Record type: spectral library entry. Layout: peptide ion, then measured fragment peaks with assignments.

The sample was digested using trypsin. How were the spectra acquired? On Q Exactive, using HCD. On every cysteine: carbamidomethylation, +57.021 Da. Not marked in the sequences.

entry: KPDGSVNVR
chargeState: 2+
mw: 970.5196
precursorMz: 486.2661
mz: [110.071,128.082,129.102,129.138,130.086,135.425,138.066,147.112,158.092,165.138,171.113,175.119,185.091,199.106,207.608,207.633,207.654,208.144,209.128,212.102,213.087,225.171,226.154,235.119,242.149,244.164,252.108,256.130,262.085,270.108,273.119,274.128,274.187,282.143,306.145,323.171,356.192,371.200,373.220,388.230,413.218,422.219,468.296,468.753,477.259,477.752,574.325,582.263,631.352,637.327,664.528,720.362,729.347,738.373,746.377,748.367,817.421,825.416,826.403,835.428,843.429,845.446,871.407,890.787]
ab: [772,186,293,31,28,22,22,59,66,44,52,323,59,33,33,35,32,40,99,27,82,52,117,413,111,88,71,38,25,41,33,29,39,36,40,35,98,53,56,30,34,230,72,34,68,134,41,22,676,132,27,99,65,182,486,28,38,38,31,285,1000,27,26,26]
assignment: [null,null,null,null,null,null,null,null,"y1-NH3",null,null,"y1","int(PD-CO)",null,null,null,null,"b2-H2O","b2-NH3",null,"int(PD)",null,"b2",null,null,null,null,null,null,"int(PDG)",null,null,"y2",null,null,"b3-H2O",null,"y3-NH3",null,"y3","y8-H2O^2+","y8^2+",null,null,"prec-H2O^2+","prec-NH3^2+","y5",null,"y6",null,null,null,"y7-NH3",null,"y7",null,null,"y8-H2O","y8-NH3",null,"y8",null,null,null]
Estimated probability: 99%

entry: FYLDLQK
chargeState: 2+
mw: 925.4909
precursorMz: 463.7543
mz: [120.081,129.102,130.065,130.086,133.086,136.076,147.113,149.045,159.091,167.056,168.055,173.128,175.119,200.139,201.087,201.123,218.149,223.063,225.043,226.119,229.118,240.135,242.148,244.129,249.158,251.619,257.159,258.144,263.139,270.144,275.173,283.144,285.088,297.156,302.114,311.139,315.166,333.176,341.018,342.017,342.202,343.999,357.178,359.028,360.028,361.026,388.253,392.182,426.195,429.089,430.089,431.087,444.210,446.120,470.262,503.283,519.255,557.292,616.366,627.381,632.341,719.370,741.338,779.430]
ab: [607,160,28,45,26,376,90,52,73,167,53,56,25,21,21,55,169,73,37,34,58,17,50,25,21,21,51,65,36,21,51,230,24,27,39,38,28,68,43,65,27,31,33,449,1000,501,79,58,18,33,249,129,55,23,28,61,140,31,152,26,26,36,17,59]
assignment: ["immonium F","y1-H2O",null,"y1-NH3",null,"immonium Y","y1",null,null,null,null,null,null,null,null,null,null,null,null,null,null,null,null,null,null,null,"y2-H2O","y2-NH3",null,null,"y2","a2",null,null,null,"b2",null,null,null,null,"int(LDL)",null,"int(DLQ)",null,null,null,"y3","int(YLD)",null,null,null,null,null,null,"int(LDLQ)","y4",null,null,"y5",null,null,null,null,"y6"]
Estimated probability: 99%

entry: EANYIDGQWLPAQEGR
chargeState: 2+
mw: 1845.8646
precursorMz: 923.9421
mz: [136.076,159.091,173.092,175.119,183.076,186.087,201.086,232.140,233.091,249.160,250.118,277.153,278.113,294.178,297.119,301.113,315.129,349.151,361.181,377.145,383.190,391.197,392.180,417.214,432.187,433.179,445.208,450.196,460.182,461.177,478.191,489.239,528.244,545.273,546.255,560.280,563.283,573.263,574.247,577.260,591.273,640.304,657.330,689.284,753.387,763.335,770.415,874.345,891.390,895.461,956.493,958.511,1059.440,1067.521,1077.468,1084.541,1141.577,1190.527,1239.571,1256.599,1258.626,1369.682,1379.642,1532.742]
ab: [105,20,17,40,69,26,38,124,22,31,83,18,55,18,236,27,212,25,74,19,21,23,22,17,94,18,17,107,123,21,132,43,49,28,40,36,20,47,20,18,30,70,1000,18,18,20,254,22,19,21,278,26,34,21,25,48,277,28,40,398,30,138,18,35]
assignment: ["immonium Y","immonium W","a2","y1","b2-H2O","int(AN)","b2","y2",null,"int(YI-CO)","int(NY-CO)","int(YI)","int(NY)",null,"b3-H2O","int(DGQ)","b3","int(ANY)","y3",null,null,"int(NYI)","int(YID)",null,null,null,null,"a4","b4-H2O",null,"b4","y4",null,null,null,"y5","a5","b5-H2O","b5-NH3",null,"b5","y6-NH3","y6","b6-NH3","y7-NH3","b7","y7","b8-NH3","b8",null,"y8",null,"b9-H2O","y9-NH3","b9","y9","y10","b10","y11-NH3","y11",null,"y12",null,"y13"]
Estimated probability: 99%